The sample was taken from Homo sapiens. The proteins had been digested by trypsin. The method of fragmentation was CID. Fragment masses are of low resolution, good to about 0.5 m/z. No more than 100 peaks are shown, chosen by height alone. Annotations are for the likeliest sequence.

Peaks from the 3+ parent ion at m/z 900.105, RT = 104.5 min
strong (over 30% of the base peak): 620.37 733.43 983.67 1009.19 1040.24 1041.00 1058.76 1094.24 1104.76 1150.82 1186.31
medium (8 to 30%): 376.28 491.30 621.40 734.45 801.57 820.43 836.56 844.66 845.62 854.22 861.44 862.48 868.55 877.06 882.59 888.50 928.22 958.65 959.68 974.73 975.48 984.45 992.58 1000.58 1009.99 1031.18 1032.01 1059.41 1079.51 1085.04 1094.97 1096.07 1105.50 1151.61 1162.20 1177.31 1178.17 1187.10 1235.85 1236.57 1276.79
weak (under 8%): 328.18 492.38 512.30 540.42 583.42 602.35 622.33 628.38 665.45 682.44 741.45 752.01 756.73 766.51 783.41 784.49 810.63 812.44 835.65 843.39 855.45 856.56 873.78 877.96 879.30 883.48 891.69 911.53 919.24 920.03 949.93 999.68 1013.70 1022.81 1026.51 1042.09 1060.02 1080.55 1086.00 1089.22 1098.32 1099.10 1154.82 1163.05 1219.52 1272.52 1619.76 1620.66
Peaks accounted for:
m/z 1040.24: b19^2
m/z 620.37: y3
m/z 983.67: b18^2
m/z 1186.31: y19^2
m/z 1094.24: y17^2
m/z 1009.19: y15^2
m/z 733.43: y4
m/z 1104.76: b20^2
m/z 1058.76: y16^2
m/z 1150.82: y18^2
m/z 621.40: y3 M+1
m/z 491.30: y2
m/z 958.65: y14^2
m/z 1031.18: b19-H2O^2
m/z 861.44: y5
m/z 877.06: y13^2
m/z 734.45: y4 M+1
m/z 1162.20: b21^2
m/z 854.22: b16^2
m/z 1079.51: y7
m/z 376.28: y1
m/z 975.48: y6-NH3
m/z 1177.31: y19-H2O^2
m/z 1235.85: y20^2
m/z 801.57: b15-H2O^2
m/z 992.58: y6
m/z 862.48: y5 M+1
m/z 1085.04: y17-H2O^2
m/z 1080.55: y7 M+1
m/z 843.39: y5-H2O
m/z 682.44: b7
m/z 540.42: y7^2
m/z 512.30: b5
m/z 328.18: b3
m/z 1619.76: b15
m/z 783.41: b8
m/z 602.35: y3-H2O
m/z 583.42: b6
m/z 492.38: y2 M+1
Interpretation: NNVAIAVTYNHDGSYSMQIEDK[TMT6plex] - almost certain, 99%
Mods: a TMT 6/10/11-plex tag on K22
Calculated mass: 2697.2907 Da
Protein match: Methylcrotonoyl-CoA carboxylase subunit alpha, mitochondrial (MCCC1, Q96RQ3)
Residues whose order the peaks leave open: N10-Y15